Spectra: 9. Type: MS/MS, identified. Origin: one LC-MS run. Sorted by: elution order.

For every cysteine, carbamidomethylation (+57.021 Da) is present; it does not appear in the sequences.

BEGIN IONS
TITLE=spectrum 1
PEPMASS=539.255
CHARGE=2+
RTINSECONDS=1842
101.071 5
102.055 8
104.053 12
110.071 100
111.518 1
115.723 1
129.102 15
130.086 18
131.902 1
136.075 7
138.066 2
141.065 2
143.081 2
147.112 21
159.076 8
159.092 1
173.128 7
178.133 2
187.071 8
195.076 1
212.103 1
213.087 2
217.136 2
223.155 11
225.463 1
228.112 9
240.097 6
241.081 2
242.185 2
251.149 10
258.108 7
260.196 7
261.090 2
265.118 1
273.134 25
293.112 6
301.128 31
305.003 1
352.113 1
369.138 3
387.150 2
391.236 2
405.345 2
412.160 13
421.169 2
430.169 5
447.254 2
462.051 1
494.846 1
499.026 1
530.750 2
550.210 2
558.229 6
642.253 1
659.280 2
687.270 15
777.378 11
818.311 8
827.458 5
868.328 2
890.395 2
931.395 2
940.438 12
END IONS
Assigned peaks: {"y1": 147.112, "y2": 260.196, "y3": 391.236, "y6": 777.378, "y7": 940.438, "b2": 301.128, "b3": 430.169, "b4": 558.229, "b5": 687.270, "b6": 818.311, "b7": 931.395, "y1-H2O": 129.102, "y1-NH3": 130.086, "y2-H2O": 242.185, "b3-H2O": 412.160, "a2": 273.134, "a5": 659.280, "EQ-H2O internal": 240.097, "EQ internal": 258.108, "EM internal": 261.090, "YE-CO internal": 265.118, "YE internal": 293.112, "EQE-H2O internal": 369.138, "EQE internal": 387.150, "YEQ internal": 421.169, "YEQE internal": 550.210, "imm. Q": 101.071, "imm. E": 102.055, "imm. M": 104.053, "imm. H": 110.071, "imm. Y": 136.075}
Peptide call: HYEQEMLK, probability 99%
Chemical formula: C47H72N12O15S | Backbone bonds with an ion: 7 of 7 | Precursor neutral mass: 1076.495 Da

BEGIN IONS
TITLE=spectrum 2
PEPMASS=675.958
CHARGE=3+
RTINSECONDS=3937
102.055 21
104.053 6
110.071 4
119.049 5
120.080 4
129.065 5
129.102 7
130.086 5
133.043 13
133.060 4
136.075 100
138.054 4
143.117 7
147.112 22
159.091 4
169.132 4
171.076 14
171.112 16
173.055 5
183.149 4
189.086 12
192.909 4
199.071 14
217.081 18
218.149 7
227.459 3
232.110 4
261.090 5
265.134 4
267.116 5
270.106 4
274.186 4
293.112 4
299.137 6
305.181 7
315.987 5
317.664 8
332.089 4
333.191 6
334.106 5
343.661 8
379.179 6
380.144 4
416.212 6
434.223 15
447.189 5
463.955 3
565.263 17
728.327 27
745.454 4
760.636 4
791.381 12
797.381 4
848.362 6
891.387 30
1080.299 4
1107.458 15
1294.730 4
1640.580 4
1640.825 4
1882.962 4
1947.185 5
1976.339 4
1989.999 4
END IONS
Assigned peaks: {"y1": 147.112, "y2": 218.149, "y3": 305.181, "y4": 434.223, "y5": 565.263, "y6": 728.327, "y7": 891.387, "y9": 1107.458, "b2": 171.112, "b8": 848.362, "y1-H2O": 129.102, "y1-NH3": 130.086, "y4-H2O": 416.212, "a2": 143.117, "SE-CO internal": 189.086, "SE-H2O internal": 199.071, "SE internal": 217.081, "ME internal": 261.090, "EY internal": 293.112, "AM(+15.99)D internal": 334.106, "SEY internal": 380.144, "IAM(+15.99)D internal": 447.189, "imm. E": 102.055, "imm. M": 104.053, "imm. C(cam)": 133.043, "imm. Y": 136.075}
Peptide call: VAIAM(+15.99)DCAASEYYMESAK, probability 99%
Chemical formula: C85H132N20O31S3 | Backbone bonds with an ion: 10 of 17 | Precursor neutral mass: 2024.852 Da

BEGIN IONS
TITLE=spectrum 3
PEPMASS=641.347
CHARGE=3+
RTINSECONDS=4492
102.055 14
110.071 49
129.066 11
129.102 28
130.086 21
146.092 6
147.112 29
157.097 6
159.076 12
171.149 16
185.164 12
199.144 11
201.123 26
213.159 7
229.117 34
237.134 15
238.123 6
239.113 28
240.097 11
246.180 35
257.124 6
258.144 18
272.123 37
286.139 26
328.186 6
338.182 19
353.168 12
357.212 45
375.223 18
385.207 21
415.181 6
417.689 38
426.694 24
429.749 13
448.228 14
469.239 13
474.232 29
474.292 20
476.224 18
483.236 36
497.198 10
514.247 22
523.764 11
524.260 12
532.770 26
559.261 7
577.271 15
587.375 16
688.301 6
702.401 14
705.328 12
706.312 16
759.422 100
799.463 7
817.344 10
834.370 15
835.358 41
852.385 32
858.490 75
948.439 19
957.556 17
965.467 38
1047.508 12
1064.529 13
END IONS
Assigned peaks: {"y1": 147.112, "y2": 246.180, "y3": 375.223, "y4": 474.292, "y5": 587.375, "y6": 702.401, "y7": 759.422, "y8": 858.490, "y8^2": 429.749, "y9": 957.556, "b2": 257.124, "b7": 852.385, "b7^2": 426.694, "b8": 965.467, "b8^2": 483.236, "b9": 1064.529, "b9^2": 532.770, "y1-H2O": 129.102, "y1-NH3": 130.086, "y3-H2O": 357.212, "b2-H2O": 239.113, "b2-NH3": 240.097, "b3-H2O": 338.182, "b4-NH3": 476.224, "b4-H2O^2": 238.123, "b5-NH3": 577.271, "b6-H2O": 705.328, "b6-NH3": 706.312, "b6-H2O^2": 353.168, "b7-H2O": 834.370, "b7-NH3": 835.358, "b7-H2O^2": 417.689, "b8-NH3": 948.439, "b8-H2O^2": 474.232, "b9-NH3": 1047.508, "b9-H2O^2": 523.764, "b9-NH3^2": 524.260, "VG internal": 157.097, "VV-CO internal": 171.149, "LV-CO internal": 185.164, "VV internal": 199.144, "DI-CO internal": 201.123, "LV internal": 213.159, "DI internal": 229.117, "VH internal": 237.134, "VGD internal": 272.123, "GDI internal": 286.139, "DIV internal": 328.186, "VGDI internal": 385.207, "HTEE internal": 497.198, "imm. E": 102.055, "imm. H": 110.071}
Peptide call: QQVHTEELVVGDIVEVK, probability 99%
Chemical formula: C84H140N22O29 | Backbone bonds with an ion: 11 of 16 | Precursor neutral mass: 1921.019 Da

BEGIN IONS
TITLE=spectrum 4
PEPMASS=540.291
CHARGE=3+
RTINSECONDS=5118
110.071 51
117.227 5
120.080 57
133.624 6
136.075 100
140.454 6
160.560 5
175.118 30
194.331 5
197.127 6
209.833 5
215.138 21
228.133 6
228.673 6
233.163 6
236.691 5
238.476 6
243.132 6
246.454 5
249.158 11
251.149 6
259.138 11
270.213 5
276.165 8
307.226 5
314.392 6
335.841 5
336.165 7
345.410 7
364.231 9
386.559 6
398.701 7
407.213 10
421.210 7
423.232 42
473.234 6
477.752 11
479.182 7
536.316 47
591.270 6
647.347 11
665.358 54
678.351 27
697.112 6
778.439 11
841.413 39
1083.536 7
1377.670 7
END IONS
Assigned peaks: {"y1": 175.118, "y2": 276.165, "y3": 423.232, "y4": 536.316, "y5": 665.358, "y6": 778.439, "b3": 364.231, "b6": 678.351, "b7": 841.413, "b7^2": 421.210, "b8^2": 477.752, "b9": 1083.536, "y2-NH3": 259.138, "y5-H2O": 647.347, "LE-CO internal": 215.138, "LE internal": 243.132, "LH internal": 251.149, "imm. H": 110.071, "imm. F": 120.080, "imm. Y": 136.075}
Peptide call: ILHGEQYLELFTR, probability 99%
Chemical formula: C75H115N19O21 | Backbone bonds with an ion: 8 of 12 | Precursor neutral mass: 1617.851 Da

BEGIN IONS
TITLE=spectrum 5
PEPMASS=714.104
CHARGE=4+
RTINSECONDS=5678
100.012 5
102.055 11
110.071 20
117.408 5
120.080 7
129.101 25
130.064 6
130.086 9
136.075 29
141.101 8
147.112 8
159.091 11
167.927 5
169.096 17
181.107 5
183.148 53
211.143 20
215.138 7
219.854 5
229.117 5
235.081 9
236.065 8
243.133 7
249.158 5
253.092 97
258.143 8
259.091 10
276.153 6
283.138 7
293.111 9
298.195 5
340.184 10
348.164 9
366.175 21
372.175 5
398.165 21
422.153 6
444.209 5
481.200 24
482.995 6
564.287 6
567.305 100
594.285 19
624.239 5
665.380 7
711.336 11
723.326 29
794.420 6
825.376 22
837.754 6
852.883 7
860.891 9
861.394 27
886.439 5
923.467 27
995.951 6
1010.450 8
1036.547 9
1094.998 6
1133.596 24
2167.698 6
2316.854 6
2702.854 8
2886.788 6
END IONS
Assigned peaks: {"y1": 147.112, "y2": 276.153, "y5": 665.380, "y6": 794.420, "y7": 923.467, "y8": 1036.547, "y9": 1133.596, "y9^2": 567.305, "b2": 253.092, "b3": 366.175, "b4": 481.200, "b5": 594.285, "b6": 723.326, "b8": 1010.450, "b15^2": 825.376, "b16^2": 860.891, "b20^2": 1094.998, "y1-H2O": 129.101, "y1-NH3": 130.086, "y2-H2O": 258.143, "b2-H2O": 235.081, "b3-H2O": 348.164, "PA-CO internal": 141.101, "PA internal": 169.096, "PI-CO internal": 183.148, "PI internal": 211.143, "LE-CO internal": 215.138, "ID internal": 229.117, "LE internal": 243.133, "EE internal": 259.091, "PAN internal": 283.138, "EY internal": 293.111, "PIE internal": 340.184, "IEE internal": 372.175, "PAND internal": 398.165, "EEY internal": 422.153, "imm. E": 102.055, "imm. H": 110.071, "imm. Y": 136.075, "imm. W": 159.091}
Peptide call: DHIDLEWTKPANDGGAPIEEYLIEK, probability 99%
Chemical formula: C128H193N31O43 | Backbone bonds with an ion: 14 of 24 | Precursor neutral mass: 2852.387 Da

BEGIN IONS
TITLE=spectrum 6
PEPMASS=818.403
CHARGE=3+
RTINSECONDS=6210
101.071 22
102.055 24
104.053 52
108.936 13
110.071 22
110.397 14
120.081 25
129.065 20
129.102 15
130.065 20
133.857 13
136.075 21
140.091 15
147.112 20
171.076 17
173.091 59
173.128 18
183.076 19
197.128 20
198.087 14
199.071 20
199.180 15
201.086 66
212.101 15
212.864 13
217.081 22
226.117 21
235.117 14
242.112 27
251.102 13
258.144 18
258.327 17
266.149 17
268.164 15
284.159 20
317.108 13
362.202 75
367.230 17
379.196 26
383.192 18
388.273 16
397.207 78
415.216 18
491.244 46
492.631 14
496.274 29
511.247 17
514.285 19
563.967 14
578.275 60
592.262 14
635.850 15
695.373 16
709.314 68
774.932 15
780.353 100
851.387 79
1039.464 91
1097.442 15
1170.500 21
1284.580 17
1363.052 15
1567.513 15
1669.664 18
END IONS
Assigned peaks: {"y1": 147.112, "y3": 362.202, "y4": 491.244, "y5": 578.275, "y6": 709.314, "y7": 780.353, "y8": 851.387, "y10": 1039.464, "y11": 1170.500, "b2": 201.086, "b4": 415.216, "b5": 514.285, "y1-H2O": 129.102, "y2-NH3": 258.144, "b2-H2O": 183.076, "b4-H2O": 397.207, "b5-H2O": 496.274, "b8-H2O": 695.373, "a1": 102.055, "a2": 173.091, "AG internal": 129.065, "SE-H2O internal": 199.071, "SE internal": 217.081, "imm. Q": 101.071, "imm. M": 104.053}
Peptide call: EALTVAGAGASEILMSTAAMSESQK, probability 99%
Chemical formula: C101H173N27O39S2 | Backbone bonds with an ion: 12 of 24 | Precursor neutral mass: 2452.187 Da

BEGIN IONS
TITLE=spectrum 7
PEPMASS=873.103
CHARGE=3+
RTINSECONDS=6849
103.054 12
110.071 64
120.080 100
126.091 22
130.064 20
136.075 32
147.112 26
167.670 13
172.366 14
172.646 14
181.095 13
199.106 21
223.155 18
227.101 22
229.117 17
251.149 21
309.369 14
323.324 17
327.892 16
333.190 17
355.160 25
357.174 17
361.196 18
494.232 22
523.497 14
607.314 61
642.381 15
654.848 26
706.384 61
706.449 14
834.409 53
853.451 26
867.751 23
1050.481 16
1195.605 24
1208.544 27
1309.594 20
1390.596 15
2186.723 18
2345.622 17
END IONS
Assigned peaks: {"y1": 147.112, "y2": 333.190, "y6": 834.409, "y8": 1050.481, "y10": 1208.544, "y11": 1309.594, "b2": 251.149, "b4": 494.232, "b5": 607.314, "b6": 706.384, "b7": 853.451, "b10": 1195.605, "b11^2": 654.848, "b3-H2O": 361.196, "a2": 223.155, "TP-H2O internal": 181.095, "TP internal": 199.106, "PE internal": 227.101, "DL internal": 229.117, "PEQ internal": 355.160, "IQD internal": 357.174, "imm. H": 110.071, "imm. F": 120.080}
Peptide call: HIQDLVFLDNITASDTPEQFWK, probability 99%
Chemical formula: C120H177N29O37 | Backbone bonds with an ion: 12 of 21 | Precursor neutral mass: 2616.287 Da

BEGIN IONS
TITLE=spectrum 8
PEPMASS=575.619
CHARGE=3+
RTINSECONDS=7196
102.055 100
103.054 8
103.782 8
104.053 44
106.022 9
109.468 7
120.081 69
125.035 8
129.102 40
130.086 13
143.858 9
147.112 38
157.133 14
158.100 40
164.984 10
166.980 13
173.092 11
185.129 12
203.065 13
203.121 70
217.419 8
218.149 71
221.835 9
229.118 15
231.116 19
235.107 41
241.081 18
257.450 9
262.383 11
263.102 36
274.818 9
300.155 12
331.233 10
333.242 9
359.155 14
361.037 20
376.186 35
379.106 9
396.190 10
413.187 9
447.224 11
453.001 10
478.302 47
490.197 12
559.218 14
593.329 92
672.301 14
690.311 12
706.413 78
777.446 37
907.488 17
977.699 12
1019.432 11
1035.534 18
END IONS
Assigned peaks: {"y1": 147.112, "y2": 218.149, "y3": 331.233, "y4": 478.302, "y5": 593.329, "y6": 706.413, "y7": 777.446, "y9": 1035.534, "b2": 231.116, "b5": 490.197, "b7": 690.311, "b10": 1019.432, "y1-H2O": 129.102, "y1-NH3": 130.086, "b6-H2O": 559.218, "b7-H2O": 672.301, "a2": 203.121, "AI-CO internal": 157.133, "AI internal": 185.129, "SD internal": 203.065, "ID internal": 229.118, "DF-CO internal": 235.107, "DF internal": 263.102, "AID internal": 300.155, "VGSD internal": 359.155, "IDF internal": 376.186, "AIDF internal": 447.224, "imm. E": 102.055, "imm. M": 104.053, "imm. F": 120.081}
Peptide call: MVGSDSLEEAIDFLAK, probability 99%
Chemical formula: C75H121N17O27S | Backbone bonds with an ion: 10 of 15 | Precursor neutral mass: 1723.835 Da

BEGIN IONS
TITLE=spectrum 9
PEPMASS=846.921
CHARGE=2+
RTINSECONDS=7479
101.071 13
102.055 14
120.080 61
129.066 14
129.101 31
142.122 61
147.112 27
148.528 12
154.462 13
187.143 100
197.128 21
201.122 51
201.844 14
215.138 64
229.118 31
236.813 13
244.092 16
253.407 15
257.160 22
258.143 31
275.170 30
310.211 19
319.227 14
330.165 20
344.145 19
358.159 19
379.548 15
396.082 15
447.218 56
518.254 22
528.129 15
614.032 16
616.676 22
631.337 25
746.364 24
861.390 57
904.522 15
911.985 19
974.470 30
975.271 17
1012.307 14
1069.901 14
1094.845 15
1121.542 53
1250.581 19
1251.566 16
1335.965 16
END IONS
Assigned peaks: {"y1": 147.112, "y2": 275.170, "y4": 447.218, "y5": 518.254, "y6": 631.337, "y7": 746.364, "y8": 861.390, "y9": 974.470, "y10": 1121.542, "y11": 1250.581, "b2": 215.138, "y1-H2O": 129.101, "y2-H2O": 257.160, "y2-NH3": 258.143, "b2-H2O": 197.128, "b3-H2O": 310.211, "a2": 187.143, "AG internal": 129.066, "LD-CO internal": 201.122, "LD internal": 229.118, "DQ internal": 244.092, "TLD internal": 330.165, "LDD internal": 344.145, "LDE internal": 358.159, "imm. Q": 101.071, "imm. E": 102.055, "imm. F": 120.080}
Peptide call: ITLDEFLDDLAGDQK, probability 99%
Chemical formula: C74H117N17O28 | Backbone bonds with an ion: 11 of 14 | Precursor neutral mass: 1691.827 Da

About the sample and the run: Organism(s): Brugia malayi. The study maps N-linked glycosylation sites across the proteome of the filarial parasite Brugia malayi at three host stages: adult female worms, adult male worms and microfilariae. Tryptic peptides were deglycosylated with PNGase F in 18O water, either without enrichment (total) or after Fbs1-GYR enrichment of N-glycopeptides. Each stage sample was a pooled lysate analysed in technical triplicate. Digestion protease: trypsin. Spectra were recorded on Q Exactive using HCD fragmentation.